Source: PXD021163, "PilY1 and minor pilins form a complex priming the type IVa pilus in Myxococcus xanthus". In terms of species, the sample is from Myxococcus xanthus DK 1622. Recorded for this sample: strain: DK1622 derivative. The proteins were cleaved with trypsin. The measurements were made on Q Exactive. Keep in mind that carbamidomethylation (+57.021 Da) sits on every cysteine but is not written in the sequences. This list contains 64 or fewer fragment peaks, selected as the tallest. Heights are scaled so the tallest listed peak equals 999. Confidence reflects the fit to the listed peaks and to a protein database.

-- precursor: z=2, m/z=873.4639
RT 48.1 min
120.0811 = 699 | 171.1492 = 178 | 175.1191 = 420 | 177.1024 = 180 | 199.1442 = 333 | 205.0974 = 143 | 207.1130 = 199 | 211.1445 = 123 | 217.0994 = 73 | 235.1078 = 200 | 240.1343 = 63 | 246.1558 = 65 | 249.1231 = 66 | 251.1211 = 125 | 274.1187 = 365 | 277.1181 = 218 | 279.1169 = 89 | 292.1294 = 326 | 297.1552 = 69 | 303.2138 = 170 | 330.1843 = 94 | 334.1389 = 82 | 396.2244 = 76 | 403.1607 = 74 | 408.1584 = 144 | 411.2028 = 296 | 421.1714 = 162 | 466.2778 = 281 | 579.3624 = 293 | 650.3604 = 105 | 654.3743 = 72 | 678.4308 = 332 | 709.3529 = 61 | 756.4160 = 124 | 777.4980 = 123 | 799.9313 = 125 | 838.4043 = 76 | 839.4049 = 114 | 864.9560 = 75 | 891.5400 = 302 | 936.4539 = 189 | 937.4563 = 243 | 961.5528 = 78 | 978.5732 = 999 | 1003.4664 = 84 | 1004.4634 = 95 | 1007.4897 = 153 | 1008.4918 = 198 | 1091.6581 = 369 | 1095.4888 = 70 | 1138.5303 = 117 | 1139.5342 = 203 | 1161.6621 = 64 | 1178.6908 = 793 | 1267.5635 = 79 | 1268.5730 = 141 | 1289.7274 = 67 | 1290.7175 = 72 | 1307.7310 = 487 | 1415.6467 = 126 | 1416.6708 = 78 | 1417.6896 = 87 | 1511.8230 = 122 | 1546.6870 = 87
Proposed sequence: FSGFESLSNVVLYKR
How sure: firm
Lower-ranked matches: n/a
Modified residues: none
Formula: C81H124N20O23
Monoisotopic mass: 1744.9148 Da
Precursor mass error: -0.9 ppm
Backbone bonds with an ion: 14 of 14
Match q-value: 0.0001
Source protein: DUF1302 domain-containing protein (MXAN_2659, Q1D8Z5)
Species: Myxococcus xanthus
Measured neutral mass: 1744.913 Da
Peak annotations: 978.5732 y8+, 1178.6908 y10+, 120.0811 imm. F, 1307.7310 y11+, 175.1191 y1+, 1091.6581 y9+, 274.1187 b3-H2O+, 199.1442 int(VV), 678.4308 y5+, 292.1294 b3+, 891.5400 y7+, 579.3624 y4+, 466.2778 y3+, 277.1181 int(FE), 235.1078 b2+, 207.1130 a2+, 177.1024 int(GF-CO), 171.1492 int(VV-CO), 303.2138 y2+, 421.1714 int(SGFE), 205.0974 int(GF), 799.9313 y14++, 756.4160 y13++, 777.4980 y6+, 1511.8230 y13+, 334.1389 int(GFE), 961.5528 y8-NH3+, 864.9560 precursor-NH3++, 217.0994 b2-H2O+, 654.3743 y11++, 1290.7175 y11-NH3+, 1289.7274 y11-H2O+, 249.1231 int(FE-CO), 1161.6621 y10-NH3+